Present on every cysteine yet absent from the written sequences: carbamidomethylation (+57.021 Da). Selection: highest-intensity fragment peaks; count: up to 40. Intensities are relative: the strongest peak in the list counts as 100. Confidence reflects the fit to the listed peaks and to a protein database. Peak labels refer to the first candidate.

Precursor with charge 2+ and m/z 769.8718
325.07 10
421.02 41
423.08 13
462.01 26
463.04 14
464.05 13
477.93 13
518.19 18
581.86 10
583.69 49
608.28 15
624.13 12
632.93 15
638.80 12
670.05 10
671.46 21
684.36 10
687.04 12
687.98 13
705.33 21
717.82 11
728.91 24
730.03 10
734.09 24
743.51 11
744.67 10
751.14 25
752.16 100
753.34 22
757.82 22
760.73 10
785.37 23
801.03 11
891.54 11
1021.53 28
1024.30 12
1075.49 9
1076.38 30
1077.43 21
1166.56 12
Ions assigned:
mz,ion
421.02,y3
518.19,y4
671.46,b7
760.73,p-H2O^2+
1021.53,b11
Ranking:
1) AQASALEAHAAPNCK | fairly high, 90%
Mods: only the fixed ones
Molecular formula: C63H103N21O22S
Precursor error: -1.1 ppm
Intensity explained: 15%
Bonds covered: 3 of 14
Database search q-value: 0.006
Measured neutral mass: 1537.729 Da
Order not fixed by the main ion series: A1-E7, A8-A11, N13-K15

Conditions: Proteins were proteolysed with trypsin. How were the ions fragmented? By CID. Low-resolution MS/MS; allow 0.5 m/z on fragment masses.